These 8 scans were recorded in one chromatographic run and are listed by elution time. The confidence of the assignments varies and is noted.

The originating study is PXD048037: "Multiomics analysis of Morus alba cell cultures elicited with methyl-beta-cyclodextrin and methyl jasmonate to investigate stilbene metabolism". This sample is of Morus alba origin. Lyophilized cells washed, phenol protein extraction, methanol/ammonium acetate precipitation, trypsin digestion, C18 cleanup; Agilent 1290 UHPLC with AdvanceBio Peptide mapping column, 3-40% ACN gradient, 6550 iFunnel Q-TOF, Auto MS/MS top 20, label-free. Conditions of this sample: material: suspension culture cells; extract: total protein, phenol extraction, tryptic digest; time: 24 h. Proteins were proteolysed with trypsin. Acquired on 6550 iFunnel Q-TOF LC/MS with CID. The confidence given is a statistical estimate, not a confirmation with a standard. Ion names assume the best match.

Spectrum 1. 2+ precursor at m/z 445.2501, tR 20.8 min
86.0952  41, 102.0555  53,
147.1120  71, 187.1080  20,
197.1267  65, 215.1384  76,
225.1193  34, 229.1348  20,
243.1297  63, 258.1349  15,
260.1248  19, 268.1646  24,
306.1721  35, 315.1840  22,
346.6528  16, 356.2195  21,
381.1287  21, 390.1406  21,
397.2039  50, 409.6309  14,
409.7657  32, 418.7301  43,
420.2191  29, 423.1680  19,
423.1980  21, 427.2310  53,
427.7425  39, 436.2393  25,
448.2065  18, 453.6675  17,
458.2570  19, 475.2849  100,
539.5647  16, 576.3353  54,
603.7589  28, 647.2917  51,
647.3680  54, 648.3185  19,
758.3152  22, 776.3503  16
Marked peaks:
| m/z | ion |
|---|---|
| 147.1120 | y1 +K |
| 475.2849 | y4 +SIQ |
| 576.3353 | y5 +T |
| 647.3680 | y6 +A |
| 243.1297 | b2 +EL |
| 458.2570 | y4-17 |
| 315.1840 | y6-18^2 |
| 225.1193 | b2-18 |
| 397.2039 | b4-18 |
| 102.0555 | a1 |
| 215.1384 | a2 |
| 260.1248 | internal-ATS |
| 86.0952 | imm(L/I) |
Putative peptide: ELATSIQK
How sure: 45%
Also possible: none

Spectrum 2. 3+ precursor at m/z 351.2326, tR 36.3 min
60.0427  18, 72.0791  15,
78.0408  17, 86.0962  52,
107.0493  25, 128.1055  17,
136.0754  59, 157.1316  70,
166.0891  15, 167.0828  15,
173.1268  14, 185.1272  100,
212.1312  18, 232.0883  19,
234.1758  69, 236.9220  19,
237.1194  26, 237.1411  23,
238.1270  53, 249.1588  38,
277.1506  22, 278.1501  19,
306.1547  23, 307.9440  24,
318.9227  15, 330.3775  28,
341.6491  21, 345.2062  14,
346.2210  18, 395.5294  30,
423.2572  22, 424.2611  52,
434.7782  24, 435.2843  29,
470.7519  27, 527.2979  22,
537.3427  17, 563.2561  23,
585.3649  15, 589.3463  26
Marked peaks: no ion series assigned
Putative peptide: unknown

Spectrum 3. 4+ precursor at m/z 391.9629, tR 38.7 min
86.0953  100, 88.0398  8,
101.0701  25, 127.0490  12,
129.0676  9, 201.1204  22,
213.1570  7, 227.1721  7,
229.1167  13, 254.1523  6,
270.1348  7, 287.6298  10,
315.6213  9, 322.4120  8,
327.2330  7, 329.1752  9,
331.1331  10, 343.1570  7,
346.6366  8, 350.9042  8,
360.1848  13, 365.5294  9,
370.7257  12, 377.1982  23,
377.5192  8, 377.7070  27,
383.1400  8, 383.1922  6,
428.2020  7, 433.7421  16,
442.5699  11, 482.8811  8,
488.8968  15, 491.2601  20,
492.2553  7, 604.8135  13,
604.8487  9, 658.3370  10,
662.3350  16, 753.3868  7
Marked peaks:
| m/z | ion |
|---|---|
| 753.3868 | y6 |
| 377.1982 | y6^2 |
| 433.7421 | y7^2 +I |
| 491.2601 | y8^2 +D |
| 365.5294 | y9^3 +L |
| 604.8135 | y11^2 +GG |
| 662.3350 | y12^2 +D |
| 129.0676 | b2 +GA |
| 101.0701 | a2 |
| 201.1204 | internal-LD-28 |
| 229.1167 | internal-LD |
| 343.1570 | internal-LDGG |
| 86.0953 | imm(L/I) |
Putative peptide: GALDGGLDIPHSEKR
How sure: 90%
Also possible: none
Precursor mass error: +14.0 ppm

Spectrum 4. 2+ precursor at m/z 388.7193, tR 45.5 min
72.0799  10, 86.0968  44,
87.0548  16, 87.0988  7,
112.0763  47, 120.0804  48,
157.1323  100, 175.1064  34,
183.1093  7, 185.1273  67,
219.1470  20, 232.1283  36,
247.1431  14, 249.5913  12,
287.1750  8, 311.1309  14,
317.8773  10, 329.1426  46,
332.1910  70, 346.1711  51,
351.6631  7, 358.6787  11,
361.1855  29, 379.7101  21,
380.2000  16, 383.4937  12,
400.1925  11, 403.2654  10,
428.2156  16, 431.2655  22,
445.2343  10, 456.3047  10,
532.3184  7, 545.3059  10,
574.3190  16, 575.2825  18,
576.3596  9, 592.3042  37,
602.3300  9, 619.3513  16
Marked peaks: no ion series assigned
Putative peptide: unidentified

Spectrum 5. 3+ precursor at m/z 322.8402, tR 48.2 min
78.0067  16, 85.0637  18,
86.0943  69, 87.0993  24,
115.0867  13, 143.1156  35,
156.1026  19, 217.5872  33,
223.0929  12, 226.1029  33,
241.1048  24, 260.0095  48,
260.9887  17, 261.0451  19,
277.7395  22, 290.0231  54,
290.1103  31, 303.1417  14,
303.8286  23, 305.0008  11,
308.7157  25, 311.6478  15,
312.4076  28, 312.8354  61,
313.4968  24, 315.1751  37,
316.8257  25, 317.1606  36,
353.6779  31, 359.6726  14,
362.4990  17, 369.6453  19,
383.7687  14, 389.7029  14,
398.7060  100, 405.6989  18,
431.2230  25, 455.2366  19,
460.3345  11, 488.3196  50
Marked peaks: no ion series assigned
Putative peptide: none found

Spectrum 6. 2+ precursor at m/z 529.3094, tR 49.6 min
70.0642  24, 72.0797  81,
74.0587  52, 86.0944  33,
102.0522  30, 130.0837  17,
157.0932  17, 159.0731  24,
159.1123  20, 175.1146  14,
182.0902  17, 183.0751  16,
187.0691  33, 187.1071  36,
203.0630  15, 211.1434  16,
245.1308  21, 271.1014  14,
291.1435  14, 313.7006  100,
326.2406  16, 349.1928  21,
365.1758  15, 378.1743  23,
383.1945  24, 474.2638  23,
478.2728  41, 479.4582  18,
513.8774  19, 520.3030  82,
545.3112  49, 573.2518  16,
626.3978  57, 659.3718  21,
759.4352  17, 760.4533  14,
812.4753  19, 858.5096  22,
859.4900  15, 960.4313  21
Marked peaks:
| m/z | ion |
|---|---|
| 349.1928 | y3 +MAK |
| 545.3112 | y5 +PV |
| 759.4352 | y7 +TI |
| 858.5096 | y8 +V |
| 130.0837 | y1-17 |
| 182.0902 | b2-18 |
| 183.0751 | b2-17 |
| 383.1945 | b4-17 |
| 520.3030 | precursor-18^2 |
| 70.0642 | imm(P) |
| 72.0797 | imm(V) |
| 74.0587 | imm(T) |
| 86.0944 | imm(L/I) |
Putative peptide: QAVTIPVMAK
How sure: 70%
Also possible: none

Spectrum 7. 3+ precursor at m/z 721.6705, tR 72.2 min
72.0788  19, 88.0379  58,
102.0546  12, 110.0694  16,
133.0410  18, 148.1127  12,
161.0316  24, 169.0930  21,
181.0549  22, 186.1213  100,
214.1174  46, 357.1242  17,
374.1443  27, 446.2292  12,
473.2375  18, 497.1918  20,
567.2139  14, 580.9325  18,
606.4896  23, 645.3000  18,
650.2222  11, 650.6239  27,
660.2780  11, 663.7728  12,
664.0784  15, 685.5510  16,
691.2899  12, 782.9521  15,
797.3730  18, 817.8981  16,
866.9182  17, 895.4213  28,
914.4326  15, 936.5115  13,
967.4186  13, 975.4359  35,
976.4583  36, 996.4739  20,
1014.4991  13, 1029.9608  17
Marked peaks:
| m/z | ion |
|---|---|
| 914.4326 | y8 |
| 866.9182 | y16^2 |
| 895.4213 | y17^2 +G |
| 975.4359 | y18^2 +C(cam) |
| 650.6239 | y18^3 |
| 214.1174 | b2 +NV |
| 374.1443 | b3 +C(cam) |
| 996.4739 | y9-17 |
| 357.1242 | b3-17 |
| 186.1213 | a2 |
| 72.0788 | imm(V) |
| 88.0379 | imm(D) |
| 102.0546 | imm(E) |
| 110.0694 | imm(H) |
| 133.0410 | imm(C(cam)) |
Putative peptide: NVC(cam)GVDSMVSTVAALHMEDK
How sure: 60%
Also possible: none

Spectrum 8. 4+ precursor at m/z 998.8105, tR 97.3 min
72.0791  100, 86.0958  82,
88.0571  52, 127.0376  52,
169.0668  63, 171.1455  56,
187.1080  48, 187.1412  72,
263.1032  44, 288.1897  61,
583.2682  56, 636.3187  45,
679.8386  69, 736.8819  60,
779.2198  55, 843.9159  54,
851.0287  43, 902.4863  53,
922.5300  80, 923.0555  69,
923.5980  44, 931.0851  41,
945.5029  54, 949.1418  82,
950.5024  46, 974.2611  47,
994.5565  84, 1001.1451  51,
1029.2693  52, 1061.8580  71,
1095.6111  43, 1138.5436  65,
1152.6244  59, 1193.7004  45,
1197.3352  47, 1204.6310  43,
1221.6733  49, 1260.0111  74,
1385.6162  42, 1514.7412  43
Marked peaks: no ion series assigned
Putative peptide: no peptide assigned